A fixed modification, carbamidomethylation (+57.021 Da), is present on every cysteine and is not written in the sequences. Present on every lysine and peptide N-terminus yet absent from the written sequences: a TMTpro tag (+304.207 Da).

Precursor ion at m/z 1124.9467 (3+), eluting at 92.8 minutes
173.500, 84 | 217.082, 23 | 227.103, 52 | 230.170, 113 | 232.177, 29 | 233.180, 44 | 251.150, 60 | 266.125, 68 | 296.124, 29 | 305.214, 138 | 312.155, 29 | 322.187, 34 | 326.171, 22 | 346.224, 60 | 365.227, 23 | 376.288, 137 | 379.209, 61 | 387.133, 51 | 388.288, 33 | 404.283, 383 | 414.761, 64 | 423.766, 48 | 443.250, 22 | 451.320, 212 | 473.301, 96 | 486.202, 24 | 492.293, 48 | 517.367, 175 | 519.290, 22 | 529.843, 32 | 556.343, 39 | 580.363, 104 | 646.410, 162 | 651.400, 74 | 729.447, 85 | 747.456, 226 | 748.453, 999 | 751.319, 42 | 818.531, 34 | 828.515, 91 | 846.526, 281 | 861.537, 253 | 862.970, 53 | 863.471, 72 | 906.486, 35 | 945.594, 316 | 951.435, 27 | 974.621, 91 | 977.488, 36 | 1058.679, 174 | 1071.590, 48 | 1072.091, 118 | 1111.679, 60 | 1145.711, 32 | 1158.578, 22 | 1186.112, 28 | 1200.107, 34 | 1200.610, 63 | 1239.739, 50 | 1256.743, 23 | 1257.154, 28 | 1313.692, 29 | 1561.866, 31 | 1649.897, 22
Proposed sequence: VIETVVISETGESPECVGAHLLPAEK (99%)
Modified residues: only the fixed ones
Formula: C136[13C]14H248N32[15N]4O48S
Intensity explained: 81%
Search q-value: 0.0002
From protein: A-kinase anchor protein 12 (Akap12, Q5QD51)
Position in protein: 1385-1410
Measured neutral mass: 3371.818 Da
Residues the ladder does not order: E9-E12, P14-V17, G18-A19
What each peak is: y4 (748.453) | b1 (404.283) | b6 (945.594) | b5 (846.526) | y5 (861.537) | b4 (747.456) | y1 (451.320) | b2 (517.367) | b7 (1058.679) | b3 (646.410) | intact tag (305.214) | a1 (376.288) | y2 (580.363) | y6 (974.621) | b5-H2O (828.515) | b4-H2O (729.447) | y3 (651.400) | y13^2+i (863.471) | GAH internal (266.125) | b20^2+i (1200.610) | GAHL internal (379.209) | y7 (1111.679) | HL internal (251.150) | y13^2 (862.970) | PE internal (227.103) | PEC internal (387.133) | y9 (1239.739) | y7^2 (556.343) | y14^2 (906.486) | a5 (818.531) | AHL internal (322.187) | b20^2 (1200.107) | b8 (1145.711) | b12 (1561.866) | y22^2 (1313.692) | PECV internal (486.202) | b9-H2O (1256.743) | SE internal (217.082) | IETV internal (443.250)

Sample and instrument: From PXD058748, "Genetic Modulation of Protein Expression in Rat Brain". The sample was sourced from Rattus norvegicus. Experimental condition: material: whole brain. Proteolytic enzyme: trypsin. Note that the data were acquired on Orbitrap Fusion with HCD fragmentation.